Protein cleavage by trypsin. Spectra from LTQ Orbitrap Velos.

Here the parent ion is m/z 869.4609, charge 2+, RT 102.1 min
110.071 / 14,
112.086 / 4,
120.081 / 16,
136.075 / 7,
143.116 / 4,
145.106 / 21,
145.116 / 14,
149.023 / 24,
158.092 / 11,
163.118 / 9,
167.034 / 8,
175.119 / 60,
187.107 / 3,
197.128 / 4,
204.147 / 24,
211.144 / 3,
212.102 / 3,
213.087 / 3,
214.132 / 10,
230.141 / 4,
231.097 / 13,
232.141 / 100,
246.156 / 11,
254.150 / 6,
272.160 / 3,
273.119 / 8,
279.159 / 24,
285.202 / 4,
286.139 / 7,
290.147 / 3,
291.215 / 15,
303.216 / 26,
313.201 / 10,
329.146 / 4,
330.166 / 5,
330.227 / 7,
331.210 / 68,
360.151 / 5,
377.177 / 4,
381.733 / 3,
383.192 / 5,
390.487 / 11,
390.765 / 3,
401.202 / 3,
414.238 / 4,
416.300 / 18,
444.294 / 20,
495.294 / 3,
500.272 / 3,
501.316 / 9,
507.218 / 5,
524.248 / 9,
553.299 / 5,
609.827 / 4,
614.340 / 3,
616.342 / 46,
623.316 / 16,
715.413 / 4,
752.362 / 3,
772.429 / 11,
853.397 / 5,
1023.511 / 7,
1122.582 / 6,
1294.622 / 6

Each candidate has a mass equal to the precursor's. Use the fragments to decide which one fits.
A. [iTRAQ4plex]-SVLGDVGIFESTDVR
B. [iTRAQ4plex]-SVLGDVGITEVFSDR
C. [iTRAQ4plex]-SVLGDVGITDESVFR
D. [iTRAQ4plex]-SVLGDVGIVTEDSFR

Candidate B, [iTRAQ4plex]-SVLGDVGITEVFSDR. Ion types: b and y; matched: 12 for A, 17 for B, 13 for C and 13 for D.

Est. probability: 99%
Peaks accounted for: y1 (175.12) | y2 (290.15) | y3 (377.18) | y4 (524.25) | y5 (623.32) | y6 (752.36) | y7 (853.40) | y9 (1023.51) | y10 (1122.58) | y12 (1294.62) | b1 (232.14) | b2 (331.21) | b3 (444.29) | b4 (501.32) | b5 (616.34) | b6 (715.41) | b7 (772.43) | y1-NH3 (158.09) | y2-NH3 (273.12) | y3-NH3 (360.15) | y4-NH3 (507.22) | b2-H2O (313.20) | a1 (204.15) | a2 (303.22) | a3 (416.30) | internal TE-H2O (213.09) | internal TE (231.10) | internal GIT-H2O (254.15) | internal GIT (272.16) | internal LGD (286.14) | internal GDVG (329.15) | internal TEV (330.17) | internal GITE (401.20) | immonium R-NH3 (112.09) | immonium F (120.08)